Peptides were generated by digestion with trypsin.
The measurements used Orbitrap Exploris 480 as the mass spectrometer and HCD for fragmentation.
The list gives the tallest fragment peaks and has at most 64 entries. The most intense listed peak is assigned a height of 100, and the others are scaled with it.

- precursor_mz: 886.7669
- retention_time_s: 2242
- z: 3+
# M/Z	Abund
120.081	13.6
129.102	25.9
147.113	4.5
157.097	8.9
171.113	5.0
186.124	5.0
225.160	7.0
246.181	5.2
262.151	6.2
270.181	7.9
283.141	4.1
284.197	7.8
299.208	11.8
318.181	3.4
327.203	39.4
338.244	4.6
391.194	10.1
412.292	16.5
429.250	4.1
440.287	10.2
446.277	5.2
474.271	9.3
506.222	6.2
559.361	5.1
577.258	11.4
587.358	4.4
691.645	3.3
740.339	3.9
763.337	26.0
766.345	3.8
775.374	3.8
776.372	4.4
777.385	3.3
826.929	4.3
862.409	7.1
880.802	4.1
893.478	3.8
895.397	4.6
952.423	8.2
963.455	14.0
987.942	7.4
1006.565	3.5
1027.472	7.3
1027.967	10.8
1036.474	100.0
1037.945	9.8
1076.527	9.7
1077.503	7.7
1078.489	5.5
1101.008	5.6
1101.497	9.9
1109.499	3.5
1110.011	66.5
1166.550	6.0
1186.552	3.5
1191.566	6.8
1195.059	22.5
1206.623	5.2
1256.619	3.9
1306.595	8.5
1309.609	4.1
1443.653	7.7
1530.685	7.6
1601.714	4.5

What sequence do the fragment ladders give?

Converting the precursor at m/z 886.7669 (3+) to neutral mass gives 2657.279 Da.

The y series goes from the C-terminus, and its starting value is water plus a proton (19.018):
y2 262.151: +243.133 = a gap that may be D + K, or R + S (this step gives no order)
y3 391.194: +129.043 = E
y4 506.222: +115.028 = D
y5 577.258: +71.036 = A
y6 763.337: +186.079 = W
y7 862.409: +99.072 = V
y8 963.455: +101.046 = T
y9 1076.527: +113.072 = L/I
y10 1191.566: +115.039 = D
y11 1306.595: +115.029 = D
y12 1443.653: +137.058 = H
y13 1530.685: +87.032 = S
y14 1601.714: +71.029 = A
From the final y ion to the whole peptide (MH+): 1056.57 = an unresolved gap

With a proton (1.007) as the starting point, the b ladder from the N-terminus reads:
b? 157.097: +156.090 = a gap that may be R, or G + V (this step gives no order)
b? 270.181: +113.084 = L/I
b? 327.203: +57.022 = G
b? 440.287: +113.084 = L/I
b? 587.358: +147.071 = F

From b 587.358, y 1601.714 and the neutral mass: 470.22 = an unresolved gap

Result: <gap 156.090>LGLF<gap 470.22>ASHDDLTVWADE<gap 243.133>, incomplete where a mass is shown. Each L may be isoleucine.

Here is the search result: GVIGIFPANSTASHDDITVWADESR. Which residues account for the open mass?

GV accounts for the 156.090 gap (calc. 156.090).
PANST accounts for the 470.22 gap (calc. 470.213).
SR accounts for the 243.133 gap (calc. 243.133).
The whole peptide comes to 2657.272 Da, against 2657.279 measured.

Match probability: 99%
Ions assigned: {"120.08": "imm F", "129.10": "a2", "157.10": "b2", "171.11": "int. IG", "262.15": "y2", "270.18": "b3", "283.14": "int. PAN", "284.20": "int. IGI", "299.21": "a4", "318.18": "int. GIF", "327.20": "b4", "391.19": "y3", "412.29": "a5", "429.25": "int. IFPA", "440.29": "b5", "506.22": "y4", "559.36": "a6", "577.26": "y5", "587.36": "b6", "763.34": "y6", "862.41": "y7", "895.40": "y16^2+", "952.42": "y17^2+", "963.46": "y8", "987.94": "y18^2+", "1027.47": "y19-18^2+", "1027.97": "y19-17^2+", "1036.47": "y19^2+", "1076.53": "y9", "1101.01": "y20-18^2+", "1101.50": "y20-17^2+", "1110.01": "y20^2+", "1166.55": "y21^2+", "1186.55": "y22-17^2+", "1191.57": "y10", "1195.06": "y22^2+", "1306.60": "y11", "1443.65": "y12", "1530.69": "y13", "1601.71": "y14"}